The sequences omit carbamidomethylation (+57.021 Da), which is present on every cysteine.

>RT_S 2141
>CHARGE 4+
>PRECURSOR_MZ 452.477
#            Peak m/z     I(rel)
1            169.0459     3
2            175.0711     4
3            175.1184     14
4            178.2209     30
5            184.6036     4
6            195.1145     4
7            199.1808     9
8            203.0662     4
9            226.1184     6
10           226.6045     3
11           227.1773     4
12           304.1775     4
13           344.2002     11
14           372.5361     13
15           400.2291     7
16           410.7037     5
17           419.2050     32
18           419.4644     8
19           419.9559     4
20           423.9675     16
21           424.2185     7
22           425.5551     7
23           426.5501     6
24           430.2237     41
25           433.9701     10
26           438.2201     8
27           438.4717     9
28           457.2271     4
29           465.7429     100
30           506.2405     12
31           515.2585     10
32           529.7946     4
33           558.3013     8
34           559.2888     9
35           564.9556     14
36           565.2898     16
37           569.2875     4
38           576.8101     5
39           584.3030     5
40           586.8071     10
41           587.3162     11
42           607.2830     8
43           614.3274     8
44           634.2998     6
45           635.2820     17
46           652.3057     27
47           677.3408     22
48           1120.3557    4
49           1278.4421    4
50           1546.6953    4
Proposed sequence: RFDSEK(gg)AGDREVQR [near certain]
Calculated mass: 1805.8769 Da | Intensity explained: 45% | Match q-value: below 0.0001 | Precursor neutral mass: 1805.879 Da
Fragment annotation:
internal DS-28: 175.0711
y1: 175.1184
internal DS: 203.0662
b2: 304.1775
y5^2: 344.2002
b3: 419.2050
y7^2: 430.2237
y8-17^2: 457.2271
y8^2: 465.7429
b4: 506.2405
y9^2: 586.8071
a5: 607.2830
b5: 635.2820

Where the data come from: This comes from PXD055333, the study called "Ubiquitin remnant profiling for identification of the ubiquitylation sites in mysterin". Sample origin: Homo sapiens. The protease here was trypsin. Acquired on Orbitrap Fusion Lumos with HCD.